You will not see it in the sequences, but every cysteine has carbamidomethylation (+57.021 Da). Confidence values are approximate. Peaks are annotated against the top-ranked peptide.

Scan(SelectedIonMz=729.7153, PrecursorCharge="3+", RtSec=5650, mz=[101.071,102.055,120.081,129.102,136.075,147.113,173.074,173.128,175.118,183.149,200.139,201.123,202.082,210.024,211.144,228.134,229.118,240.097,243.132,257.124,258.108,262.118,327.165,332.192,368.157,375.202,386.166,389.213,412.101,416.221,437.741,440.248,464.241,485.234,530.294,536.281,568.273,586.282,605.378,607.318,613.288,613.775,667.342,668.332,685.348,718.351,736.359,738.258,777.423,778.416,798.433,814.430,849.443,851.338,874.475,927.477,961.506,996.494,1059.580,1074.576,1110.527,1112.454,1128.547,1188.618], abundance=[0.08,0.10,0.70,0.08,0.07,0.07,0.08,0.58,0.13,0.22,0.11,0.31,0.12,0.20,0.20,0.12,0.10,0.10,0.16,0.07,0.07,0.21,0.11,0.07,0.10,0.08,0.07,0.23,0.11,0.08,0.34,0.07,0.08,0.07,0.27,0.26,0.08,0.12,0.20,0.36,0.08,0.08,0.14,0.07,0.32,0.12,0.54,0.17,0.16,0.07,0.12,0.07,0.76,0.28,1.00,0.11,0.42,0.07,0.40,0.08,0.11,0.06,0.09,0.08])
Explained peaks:
y1 +K: 147.113
y3 +NA: 332.192
y4 +G: 389.213
y5 +F: 536.281
y6 +A: 607.318
y7 +E: 736.359
y8 +L: 849.443
y10 +PL: 1059.580
y10++: 530.294
b2 +TV: 201.123
b5 +EQQ: 586.282
b6 +V: 685.348
b7 +L: 798.433
b8 +E: 927.477
b10 +SN: 1128.547
y1-H2O: 129.102
y2-H2O: 200.139
y7-H2O: 718.351
y8-H2O++: 416.221
b5-H2O: 568.273
b6-H2O: 667.342
b9-H2O: 996.494
a2: 173.128
int. PL-CO: 183.149
int. SN: 202.082
int. PL: 211.144
int. QV: 228.134
int. VE: 229.118
int. EQ-H2O: 240.097
int. LE: 243.132
int. QQ: 257.124
int. EQ: 258.108
int. EQQ-H2O: 368.157
int. EQQ: 386.166
int. VEQQ: 485.234
Imm-Q: 101.071
Imm-E: 102.055
Imm-F: 120.081
Suggested sequence: TVEQQVLESNPLLEAFGNAK (confidence 99%)
Modifications: none | Chemical formula: C96H155N25O33 | Precursor error: +1.0 ppm | Matched intensity: 63% | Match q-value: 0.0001 | Observed mass: 2186.124 Da

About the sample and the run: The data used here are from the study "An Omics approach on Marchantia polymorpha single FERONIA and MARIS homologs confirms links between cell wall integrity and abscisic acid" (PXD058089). Sampled organism(s): Marchantia polymorpha. The sample: run type: fraction series; material: thallus with rhizoids; pooled conditions: Tak-1, Tak-2, Mpfer-1, Mpmri-1; extract: strong cation exchange fractionation; fraction: SCX fraction 7. Digestion of the proteins employed trypsin. Data were collected with HCD fragmentation on Q Exactive Plus.